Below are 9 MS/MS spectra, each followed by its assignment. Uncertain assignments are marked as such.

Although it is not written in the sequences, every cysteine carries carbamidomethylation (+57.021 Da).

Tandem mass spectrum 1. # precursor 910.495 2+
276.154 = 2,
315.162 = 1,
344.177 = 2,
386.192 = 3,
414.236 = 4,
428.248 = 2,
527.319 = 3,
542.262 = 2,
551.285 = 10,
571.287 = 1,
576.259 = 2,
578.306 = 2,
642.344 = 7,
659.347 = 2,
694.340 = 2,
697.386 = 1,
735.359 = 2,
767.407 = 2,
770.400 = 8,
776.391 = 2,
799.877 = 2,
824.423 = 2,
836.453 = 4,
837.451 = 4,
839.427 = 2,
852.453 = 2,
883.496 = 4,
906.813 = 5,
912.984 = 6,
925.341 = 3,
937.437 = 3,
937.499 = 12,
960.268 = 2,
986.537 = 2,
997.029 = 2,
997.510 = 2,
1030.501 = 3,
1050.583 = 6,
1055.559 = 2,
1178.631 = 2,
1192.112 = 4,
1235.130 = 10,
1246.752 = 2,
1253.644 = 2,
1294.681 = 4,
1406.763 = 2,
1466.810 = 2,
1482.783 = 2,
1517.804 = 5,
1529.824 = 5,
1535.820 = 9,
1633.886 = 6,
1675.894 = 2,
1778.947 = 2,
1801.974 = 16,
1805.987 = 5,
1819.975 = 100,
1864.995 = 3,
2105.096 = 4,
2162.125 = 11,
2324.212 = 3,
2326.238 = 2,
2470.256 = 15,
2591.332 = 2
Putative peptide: VSVQLDQLTAK[hydroxyisobutyryl]FQEK (prob. 0.90)
Molecular formula: C81H134N20O27
Matched intensity: 53%
Taxon: Mus musculus
Order taken from the database: V1-S2, V3-Q4, F12-Q13
Annotated peaks:
* 276.15 = y(2)
* 551.29 = y(4)
* 836.45 = y(6)
* 937.50 = y(7)
* 1050.58 = y(8)
* 1178.63 = y(9)
* 1406.76 = y(11)
* 1633.89 = y(13)
* 414.24 = b(4)
* 527.32 = b(5)
* 642.34 = b(6)
* 770.40 = b(7)
* 883.50 = b(8)
* 1055.56 = b(10)
* 837.45 = b(14)++
* 1517.80 = y(12)-NH3
* 852.45 = y(14)-NH3++
* 1819.98 = prec
* 428.25 = int(SVQL)

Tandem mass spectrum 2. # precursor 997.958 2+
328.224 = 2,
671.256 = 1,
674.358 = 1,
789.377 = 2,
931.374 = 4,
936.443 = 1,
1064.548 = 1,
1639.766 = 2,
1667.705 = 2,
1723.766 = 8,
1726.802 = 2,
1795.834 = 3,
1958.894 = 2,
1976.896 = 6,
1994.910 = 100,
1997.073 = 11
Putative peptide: LK[hydroxyisobutyryl]SCVDFKPYEGESSY (prob. 0.40)
Annotated peaks:
* 671.26 = y(6)
* 931.37 = y(8)
* 1667.71 = y(14)
* 328.22 = b(2)
* 674.36 = b(5)
* 789.38 = b(6)
* 936.44 = b(7)
* 1064.55 = b(8)
* 1639.77 = b(13)
* 1726.80 = b(14)
* 1795.83 = b(15)-H2O
* 1994.91 = prec

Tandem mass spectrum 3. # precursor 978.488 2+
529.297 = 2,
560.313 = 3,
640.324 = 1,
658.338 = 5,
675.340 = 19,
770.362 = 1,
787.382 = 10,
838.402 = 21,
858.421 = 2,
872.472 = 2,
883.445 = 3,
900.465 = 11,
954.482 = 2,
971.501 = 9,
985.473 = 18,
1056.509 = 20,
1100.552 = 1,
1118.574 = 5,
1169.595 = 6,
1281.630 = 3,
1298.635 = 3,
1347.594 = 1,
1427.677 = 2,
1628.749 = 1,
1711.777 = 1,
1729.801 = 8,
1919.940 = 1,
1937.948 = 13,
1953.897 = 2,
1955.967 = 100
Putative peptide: LITNSEEIAFYN[Deamidated]GNK[hydroxyisobutyryl]R (prob. 0.90)
Molecular formula: C86H134N22O30
Matched intensity: 93%
Taxon: Mus musculus
Order taken from the database: N4-S5, G13-R16
Annotated peaks:
* 560.31 = y(4)
* 675.34 = y(5)
* 838.40 = y(6)
* 985.47 = y(7)
* 1056.51 = y(8)
* 1169.60 = y(9)
* 1298.64 = y(10)
* 1427.68 = y(11)
* 1628.75 = y(13)
* 1729.80 = y(14)
* 529.30 = b(5)
* 658.34 = b(6)
* 787.38 = b(7)
* 900.47 = b(8)
* 971.50 = b(9)
* 1118.57 = b(10)
* 1281.63 = b(11)
* 1711.78 = y(14)-H2O
* 640.32 = b(6)-H2O
* 770.36 = b(7)-NH3
* 883.45 = b(8)-NH3
* 954.48 = b(9)-NH3
* 1100.55 = b(10)-H2O
* 872.47 = a(8)
* 1955.97 = prec

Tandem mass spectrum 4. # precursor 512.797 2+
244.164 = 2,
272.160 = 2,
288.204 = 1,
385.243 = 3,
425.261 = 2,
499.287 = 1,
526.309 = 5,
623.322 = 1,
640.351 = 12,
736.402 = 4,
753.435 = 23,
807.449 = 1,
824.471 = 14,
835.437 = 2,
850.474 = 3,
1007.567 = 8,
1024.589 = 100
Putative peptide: K[Lactyl]ALNTHLR (prob. 0.90)
Molecular formula: C44H77N15O13
Matched intensity: 94%
Taxon: Mus musculus
Order taken from the database: none
Annotated peaks:
* 288.20 = y(2)
* 425.26 = y(3)
* 526.31 = y(4)
* 640.35 = y(5)
* 753.44 = y(6)
* 824.47 = y(7)
* 272.16 = b(2)
* 385.24 = b(3)
* 499.29 = b(4)
* 850.47 = b(7)
* 623.32 = y(5)-NH3
* 736.40 = y(6)-NH3
* 807.45 = y(7)-NH3
* 244.16 = a(2)
* 1024.59 = prec

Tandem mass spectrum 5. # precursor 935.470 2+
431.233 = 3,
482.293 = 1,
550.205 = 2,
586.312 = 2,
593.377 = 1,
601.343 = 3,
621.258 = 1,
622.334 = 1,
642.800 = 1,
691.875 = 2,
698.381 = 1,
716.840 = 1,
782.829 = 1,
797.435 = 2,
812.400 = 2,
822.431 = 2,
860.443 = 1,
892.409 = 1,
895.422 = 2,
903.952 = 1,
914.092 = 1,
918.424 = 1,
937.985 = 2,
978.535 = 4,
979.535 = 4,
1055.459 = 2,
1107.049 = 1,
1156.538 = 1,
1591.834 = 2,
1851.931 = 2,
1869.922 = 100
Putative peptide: YDGVDAGK[hydroxyisobutyryl]YTIGLGQAR (prob. 0.40)
Annotated peaks:
* 431.23 = y(4)
* 601.34 = y(6)
* 978.54 = y(9)
* 1591.83 = y(15)
* 550.21 = b(5)
* 621.26 = b(6)
* 892.41 = b(8)
* 1055.46 = b(9)
* 1156.54 = b(10)
* 1869.92 = prec
* 979.54 = y(9) iso1

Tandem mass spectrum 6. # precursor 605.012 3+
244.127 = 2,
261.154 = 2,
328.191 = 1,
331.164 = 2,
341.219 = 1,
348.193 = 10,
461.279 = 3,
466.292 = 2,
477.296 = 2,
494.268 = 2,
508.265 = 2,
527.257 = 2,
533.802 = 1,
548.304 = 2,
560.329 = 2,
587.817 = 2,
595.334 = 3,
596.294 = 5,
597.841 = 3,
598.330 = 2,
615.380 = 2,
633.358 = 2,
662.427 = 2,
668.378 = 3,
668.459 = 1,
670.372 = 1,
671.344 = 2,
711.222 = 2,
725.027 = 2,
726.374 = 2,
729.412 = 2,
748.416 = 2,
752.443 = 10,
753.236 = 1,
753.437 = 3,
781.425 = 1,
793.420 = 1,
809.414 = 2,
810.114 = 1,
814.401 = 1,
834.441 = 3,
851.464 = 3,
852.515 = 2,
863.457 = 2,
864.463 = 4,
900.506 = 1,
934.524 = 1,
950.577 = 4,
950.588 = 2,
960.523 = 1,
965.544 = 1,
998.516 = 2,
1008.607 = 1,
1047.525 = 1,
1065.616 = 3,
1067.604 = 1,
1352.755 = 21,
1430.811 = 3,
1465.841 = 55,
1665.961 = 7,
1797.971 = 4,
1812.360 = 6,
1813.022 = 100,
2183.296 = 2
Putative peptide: FK[Lactyl]LSSLDVVHAALVNK (prob. 0.90)
Molecular formula: C83H137N21O24
Matched intensity: 71%
Taxon: Mus musculus
Order taken from the database: S5-L6, A11-V14, N15-K16
Annotated peaks:
* 261.15 = y(2)
* 615.38 = y(6)
* 752.44 = y(7)
* 950.58 = y(9)
* 1065.62 = y(10)
* 633.36 = y(12)++
* 1352.76 = y(13)
* 1465.84 = y(14)
* 1665.96 = y(15)
* 348.19 = b(2)
* 461.28 = b(3)
* 548.30 = b(4)
* 748.42 = b(6)
* 863.46 = b(7)
* 244.13 = y(2)-NH3
* 668.38 = y(13)-NH3++
* 331.16 = b(2)-NH3
* 1813.02 = prec

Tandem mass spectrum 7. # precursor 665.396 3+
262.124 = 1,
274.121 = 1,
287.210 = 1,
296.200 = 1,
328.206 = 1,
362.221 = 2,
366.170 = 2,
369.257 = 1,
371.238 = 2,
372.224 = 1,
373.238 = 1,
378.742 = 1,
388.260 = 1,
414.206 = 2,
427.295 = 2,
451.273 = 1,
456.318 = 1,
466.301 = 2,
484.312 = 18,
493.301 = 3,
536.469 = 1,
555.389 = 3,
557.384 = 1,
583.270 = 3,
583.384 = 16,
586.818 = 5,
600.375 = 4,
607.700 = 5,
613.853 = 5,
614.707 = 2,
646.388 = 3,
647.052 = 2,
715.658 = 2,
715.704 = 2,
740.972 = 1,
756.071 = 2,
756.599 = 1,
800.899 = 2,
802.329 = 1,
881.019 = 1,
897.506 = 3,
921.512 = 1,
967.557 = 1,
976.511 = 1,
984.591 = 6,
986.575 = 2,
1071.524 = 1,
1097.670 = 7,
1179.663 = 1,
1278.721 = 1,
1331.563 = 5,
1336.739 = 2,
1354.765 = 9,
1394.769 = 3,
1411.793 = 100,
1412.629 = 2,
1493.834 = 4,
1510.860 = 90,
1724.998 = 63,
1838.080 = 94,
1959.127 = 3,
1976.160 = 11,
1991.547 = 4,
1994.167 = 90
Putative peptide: GVLK[hydroxyisobutyryl]VGQEIEVRPGIVSK (prob. 0.90)
Molecular formula: C89H156N24O27
Matched intensity: 86%
Order taken from the database: E10-V11, P13-V16, S17-K18
Annotated peaks:
* 600.38 = y(6)
* 378.74 = y(7)++
* 984.59 = y(9)
* 1097.67 = y(10)
* 613.85 = y(11)++
* 1354.77 = y(12)
* 1411.79 = y(13)
* 1510.86 = y(14)
* 1725.00 = y(15)
* 1838.08 = y(16)
* 646.39 = y(17)+++
* 484.31 = b(4)
* 583.38 = b(5)
* 897.51 = b(8)
* 881.02 = b(16)++
* 967.56 = y(9)-NH3
* 1394.77 = y(13)-NH3
* 1493.83 = y(14)-NH3
* 466.30 = b(4)-H2O
* 456.32 = a(4)
* 555.39 = a(5)
* 1994.17 = prec
* 427.30 = int(VLK[hydroxyisobutyryl])

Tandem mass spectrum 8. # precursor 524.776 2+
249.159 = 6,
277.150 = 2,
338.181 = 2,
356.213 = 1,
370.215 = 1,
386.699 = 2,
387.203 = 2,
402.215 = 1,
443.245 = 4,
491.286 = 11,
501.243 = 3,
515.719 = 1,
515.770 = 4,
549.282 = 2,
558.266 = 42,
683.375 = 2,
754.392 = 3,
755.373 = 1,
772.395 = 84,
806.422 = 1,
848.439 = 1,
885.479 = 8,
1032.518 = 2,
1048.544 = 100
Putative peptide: YIK[hydroxyisobutyryl]GYYR (prob. 0.90)
Molecular formula: C51H73N11O13
Matched intensity: 94%
Taxon: Mus musculus
Order taken from the database: Y6-R7
Annotated peaks:
* 338.18 = y(2)
* 501.24 = y(3)
* 558.27 = y(4)
* 772.40 = y(5)
* 386.70 = y(5)++
* 885.48 = y(6)
* 443.25 = y(6)++
* 277.15 = b(2)
* 491.29 = b(3)
* 755.37 = y(5)-NH3
* 249.16 = a(2)
* 515.77 = prec-H2O++
* 1048.54 = prec

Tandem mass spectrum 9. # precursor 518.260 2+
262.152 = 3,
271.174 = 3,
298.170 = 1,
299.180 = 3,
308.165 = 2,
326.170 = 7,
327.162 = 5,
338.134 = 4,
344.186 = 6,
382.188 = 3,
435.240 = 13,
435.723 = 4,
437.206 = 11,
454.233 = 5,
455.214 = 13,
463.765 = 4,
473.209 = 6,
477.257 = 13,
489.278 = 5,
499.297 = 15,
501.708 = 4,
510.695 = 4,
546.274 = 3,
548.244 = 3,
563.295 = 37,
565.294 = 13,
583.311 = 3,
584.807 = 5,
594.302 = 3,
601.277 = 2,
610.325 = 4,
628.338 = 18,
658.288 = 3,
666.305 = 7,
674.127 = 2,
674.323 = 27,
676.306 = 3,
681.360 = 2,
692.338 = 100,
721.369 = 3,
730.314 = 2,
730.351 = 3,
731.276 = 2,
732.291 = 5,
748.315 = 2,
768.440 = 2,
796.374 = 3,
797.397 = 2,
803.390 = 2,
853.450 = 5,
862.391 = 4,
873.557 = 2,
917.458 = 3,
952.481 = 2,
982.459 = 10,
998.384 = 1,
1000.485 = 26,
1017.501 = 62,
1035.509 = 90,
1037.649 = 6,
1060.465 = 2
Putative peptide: EK[hydroxyisobutyryl]EQM[Oxidation]LR (prob. 0.90)
Molecular formula: C42H74N12O16S
Matched intensity: 56%
Taxon: Mus musculus
Order taken from the database: E1-K2, L6-R7
Annotated peaks:
* 435.24 = y(3)
* 563.30 = y(4)
* 692.34 = y(5)
* 344.19 = b(2)
* 601.28 = b(4)
* 748.32 = b(5)
* 271.17 = y(2)-NH3
* 499.30 = y(4)-CH4SO
* 546.27 = y(4)-NH3
* 628.34 = y(5)-CH4SO
* 674.32 = y(5)-H2O
* 326.17 = b(2)-H2O
* 455.21 = b(3)-H2O
* 730.31 = b(5)-H2O
* 797.40 = b(6)-CH4SO
* 1035.51 = prec

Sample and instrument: The sample was taken from Mus musculus. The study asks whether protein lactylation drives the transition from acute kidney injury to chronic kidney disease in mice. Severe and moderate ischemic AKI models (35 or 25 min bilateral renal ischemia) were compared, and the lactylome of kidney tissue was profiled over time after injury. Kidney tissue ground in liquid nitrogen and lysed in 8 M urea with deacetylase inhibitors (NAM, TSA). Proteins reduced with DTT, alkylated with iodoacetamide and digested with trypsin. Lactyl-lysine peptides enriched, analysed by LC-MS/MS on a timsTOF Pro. The proteins had been digested by trypsin. Instrument: timsTOF Pro. These are deconvoluted peaks, so an ion of higher charge, the precursor included, can appear at its 1+ m/z.